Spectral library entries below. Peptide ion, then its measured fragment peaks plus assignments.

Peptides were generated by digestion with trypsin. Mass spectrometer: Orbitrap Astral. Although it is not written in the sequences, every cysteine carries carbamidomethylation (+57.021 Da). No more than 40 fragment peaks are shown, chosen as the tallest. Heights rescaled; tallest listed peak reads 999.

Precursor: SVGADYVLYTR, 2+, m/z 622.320
129.102	187	?
136.075	158	immonium Y
159.113	999	a2
175.119	120	y1
187.109	380	b2
200.139	191	?
244.129	194	b3
432.219	98	?
439.230	133	y3
508.776	95	?
509.277	122	?
552.314	129	y4
560.279	111	?
651.381	164	y5
673.362	266	?
786.446	118	?
814.447	104	y6
815.450	110	?
869.447	178	?
887.495	241	?
929.474	198	y7
1057.531	598	y9
Probability correct: 0.99

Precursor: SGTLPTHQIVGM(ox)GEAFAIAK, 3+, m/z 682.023
110.071	303	immonium H
147.112	412	y1
187.144	300	?
200.103	363	?
205.064	245	int(GM(ox))
218.149	473	y2
221.084	299	?
228.098	583	b3-H2O
246.108	999	b3
313.187	256	?
331.197	284	?
336.167	308	int(PTH)
341.181	391	b4-H2O
402.270	363	y4
445.242	351	?
454.253	302	?
464.224	276	int(PTHQ)
549.337	456	y5
577.308	300	int(PTHQI)
620.375	356	y6
678.823	247	?
733.400	291	?
806.438	526	y8
822.408	262	b8
843.434	414	y16^2
843.936	487	y16^2 M+1
919.482	269	?
935.491	379	b9
946.501	452	y10-CH4SO
1010.494	650	y10
Probability correct: 0.99